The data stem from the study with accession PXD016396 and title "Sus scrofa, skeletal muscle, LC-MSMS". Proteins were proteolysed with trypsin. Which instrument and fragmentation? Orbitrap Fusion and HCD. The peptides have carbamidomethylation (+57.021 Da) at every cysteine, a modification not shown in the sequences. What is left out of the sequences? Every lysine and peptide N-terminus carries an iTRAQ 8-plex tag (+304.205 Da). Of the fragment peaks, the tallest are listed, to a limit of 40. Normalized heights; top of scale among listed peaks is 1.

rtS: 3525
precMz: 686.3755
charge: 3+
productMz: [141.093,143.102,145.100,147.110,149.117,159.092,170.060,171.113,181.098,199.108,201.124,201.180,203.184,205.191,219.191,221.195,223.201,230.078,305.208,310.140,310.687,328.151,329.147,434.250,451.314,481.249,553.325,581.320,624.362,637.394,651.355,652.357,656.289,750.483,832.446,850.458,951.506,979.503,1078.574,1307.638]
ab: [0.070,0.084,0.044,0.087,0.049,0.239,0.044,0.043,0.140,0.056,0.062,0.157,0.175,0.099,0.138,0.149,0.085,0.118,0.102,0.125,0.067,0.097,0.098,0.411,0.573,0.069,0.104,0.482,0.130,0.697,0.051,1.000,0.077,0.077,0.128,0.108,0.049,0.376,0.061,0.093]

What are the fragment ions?
m/z 652.36: b3
m/z 637.39: y2
m/z 451.31: y1
m/z 581.32: b2
m/z 434.25: b1
m/z 979.50: b6
m/z 159.09: immonium W
m/z 181.10: int PT-H2O
m/z 624.36: a3
m/z 832.45: b5-H2O
m/z 310.14: int PTE-H2O
m/z 230.08: int ND
m/z 850.46: b5
m/z 553.33: a2
m/z 329.15: int VND
m/z 328.15: int PTE
m/z 1307.64: b9
m/z 750.48: y3
m/z 656.29: int PTEVND
m/z 310.69: y2-NH3++
m/z 1078.57: b7
m/z 199.11: int PT
m/z 951.51: a6
m/z 171.11: int PT-CO

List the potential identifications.
EFAPTEVNDIWK
P(correct): 99%

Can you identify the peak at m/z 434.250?
The signal at m/z 434.250 corresponds to b1, namely the first residue (E), charge 1+.

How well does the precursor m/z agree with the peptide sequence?
The calculated value is m/z 686.3770, and the resulting error is -2.1 ppm.

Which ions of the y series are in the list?
y1, y2 and y3.